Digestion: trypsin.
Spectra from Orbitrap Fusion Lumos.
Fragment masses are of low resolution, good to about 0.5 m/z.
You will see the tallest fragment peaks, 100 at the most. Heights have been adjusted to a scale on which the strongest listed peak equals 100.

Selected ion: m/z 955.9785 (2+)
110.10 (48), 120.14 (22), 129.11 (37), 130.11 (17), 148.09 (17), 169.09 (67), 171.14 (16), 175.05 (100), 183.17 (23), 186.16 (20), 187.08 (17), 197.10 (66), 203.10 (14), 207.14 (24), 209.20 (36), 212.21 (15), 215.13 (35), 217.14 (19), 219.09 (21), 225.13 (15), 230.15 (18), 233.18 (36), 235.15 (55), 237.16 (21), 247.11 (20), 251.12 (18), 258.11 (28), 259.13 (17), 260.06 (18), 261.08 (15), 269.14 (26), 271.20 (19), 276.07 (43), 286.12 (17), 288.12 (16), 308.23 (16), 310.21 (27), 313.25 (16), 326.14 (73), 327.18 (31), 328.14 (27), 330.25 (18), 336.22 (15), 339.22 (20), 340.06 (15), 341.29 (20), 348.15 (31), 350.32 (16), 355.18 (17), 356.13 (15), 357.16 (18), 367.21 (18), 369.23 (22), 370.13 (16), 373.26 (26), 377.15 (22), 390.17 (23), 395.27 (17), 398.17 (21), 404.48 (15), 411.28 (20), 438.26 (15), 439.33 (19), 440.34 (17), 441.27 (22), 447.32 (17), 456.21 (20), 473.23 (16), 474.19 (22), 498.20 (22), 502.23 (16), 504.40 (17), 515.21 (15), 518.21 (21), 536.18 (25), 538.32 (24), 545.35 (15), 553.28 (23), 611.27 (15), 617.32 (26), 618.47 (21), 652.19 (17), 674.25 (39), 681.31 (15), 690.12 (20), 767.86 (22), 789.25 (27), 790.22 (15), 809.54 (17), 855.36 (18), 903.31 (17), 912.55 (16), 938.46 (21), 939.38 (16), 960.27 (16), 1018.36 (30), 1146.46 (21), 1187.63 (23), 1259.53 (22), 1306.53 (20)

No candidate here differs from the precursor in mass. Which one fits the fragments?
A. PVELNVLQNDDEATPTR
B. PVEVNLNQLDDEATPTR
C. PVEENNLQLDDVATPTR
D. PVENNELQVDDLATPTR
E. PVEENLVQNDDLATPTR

The answer is A, PVELNVLQNDDEATPTR. Number of matched b and y ions: 15 for A, 11 for B, 7 for C, 8 for D and 8 for E.

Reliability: high, 99%
Peak identities: y(1) (175.05); b(3) (326.14); a(2) (169.09); b(2) (197.10); y(2) (276.07); y(6) (674.25); y(9) (1018.36); y(2)-H2O (258.11); y(7) (789.25); y(3) (373.26); b(5)-NH3 (536.18); b(5) (553.28); y(11) (1259.53); y(4) (474.19); y(10) (1146.46); a(4) (411.28); y(4)-H2O (456.21); b(4) (439.33); b(6) (652.19); y(3)-H2O (355.18); y(5) (545.35); y(7)+i (790.22)